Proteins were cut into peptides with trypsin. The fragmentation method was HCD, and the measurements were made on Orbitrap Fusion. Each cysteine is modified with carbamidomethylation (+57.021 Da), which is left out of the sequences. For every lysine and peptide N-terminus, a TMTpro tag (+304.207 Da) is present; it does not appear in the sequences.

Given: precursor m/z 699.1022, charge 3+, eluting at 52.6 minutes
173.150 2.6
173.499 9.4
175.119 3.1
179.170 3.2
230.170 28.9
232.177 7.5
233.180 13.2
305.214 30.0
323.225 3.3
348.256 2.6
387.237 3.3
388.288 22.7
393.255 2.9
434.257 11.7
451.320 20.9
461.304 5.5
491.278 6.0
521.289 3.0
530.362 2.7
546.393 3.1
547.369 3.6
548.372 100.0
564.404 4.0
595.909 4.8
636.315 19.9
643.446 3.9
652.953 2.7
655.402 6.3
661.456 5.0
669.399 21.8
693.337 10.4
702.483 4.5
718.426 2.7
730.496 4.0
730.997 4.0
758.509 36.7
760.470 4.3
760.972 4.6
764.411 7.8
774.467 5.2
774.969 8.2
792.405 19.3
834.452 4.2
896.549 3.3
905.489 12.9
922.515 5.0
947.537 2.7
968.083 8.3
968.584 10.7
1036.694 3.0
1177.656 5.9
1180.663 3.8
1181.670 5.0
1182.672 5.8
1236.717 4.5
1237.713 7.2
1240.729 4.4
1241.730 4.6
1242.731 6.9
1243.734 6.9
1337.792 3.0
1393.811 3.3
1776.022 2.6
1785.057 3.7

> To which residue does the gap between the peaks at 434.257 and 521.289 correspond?
Here the gap is 87.032, a match for serine (S) with its residue mass of 87.032.

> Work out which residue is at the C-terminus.
Lysine, i.e. K.

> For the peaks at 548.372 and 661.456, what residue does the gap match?
The distance between the peaks is 113.084, which fits the residue mass of leucine or isoleucine (L/I), 113.084.

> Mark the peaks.
305.214	cleaved tag
434.257	b1
451.320	y1
521.289	b2
530.362	y2-H2O
546.393	int. LK
548.372	y2
595.909	y5++
636.315	b3
643.446	y3-H2O
661.456	y3
669.399	b7++
693.337	b4
702.483	int. GVLK
730.496	y8++
730.997	y8++ iso1
758.509	y4
764.411	a5
774.467	b9++
774.969	b9++ iso1
792.405	b5
905.489	b6
1337.792	b7

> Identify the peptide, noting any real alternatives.
ESDGVLKPLPK
Estimated probability: 0.99